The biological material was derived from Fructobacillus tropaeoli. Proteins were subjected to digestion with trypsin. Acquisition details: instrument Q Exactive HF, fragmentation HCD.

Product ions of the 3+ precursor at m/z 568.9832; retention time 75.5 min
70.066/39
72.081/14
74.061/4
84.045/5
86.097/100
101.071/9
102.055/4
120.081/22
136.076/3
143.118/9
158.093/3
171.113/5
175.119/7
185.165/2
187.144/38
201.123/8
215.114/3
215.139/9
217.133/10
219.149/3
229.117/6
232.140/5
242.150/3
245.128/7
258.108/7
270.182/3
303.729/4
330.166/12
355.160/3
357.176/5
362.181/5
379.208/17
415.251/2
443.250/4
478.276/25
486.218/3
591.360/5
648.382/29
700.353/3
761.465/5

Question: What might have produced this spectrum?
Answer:
- TIDIQEPFLGIVFGR [99%]

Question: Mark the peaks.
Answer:
70.07	imm P
72.08	imm V
74.06	a(1)
84.05	imm E-H2O
86.10	imm L/I
101.07	imm Q
102.06	imm E
120.08	imm F
143.12	LG-CO internal
158.09	y(1)-NH3
171.11	LG internal
175.12	y(1)
187.14	a(2)
201.12	ID-CO internal
215.11	y(2)-NH3
215.14	b(2)
217.13	PF-CO internal
229.12	ID internal
232.14	y(2)
242.15	IQ internal
245.13	PF internal
258.11	QE internal
270.18	GIV internal
330.17	b(3)
355.16	QEP internal
357.18	DIQ internal
362.18	y(3)-NH3
379.21	y(3)
415.25	a(4)
443.25	b(4)
478.28	y(4)
486.22	DIQE internal
591.36	y(5)
648.38	y(6)
700.35	b(6)
761.47	y(7)

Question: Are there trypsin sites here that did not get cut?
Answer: No.

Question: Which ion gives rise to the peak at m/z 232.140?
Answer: m/z 232.140: y(2), the last 2 residues (GR), charge 1+.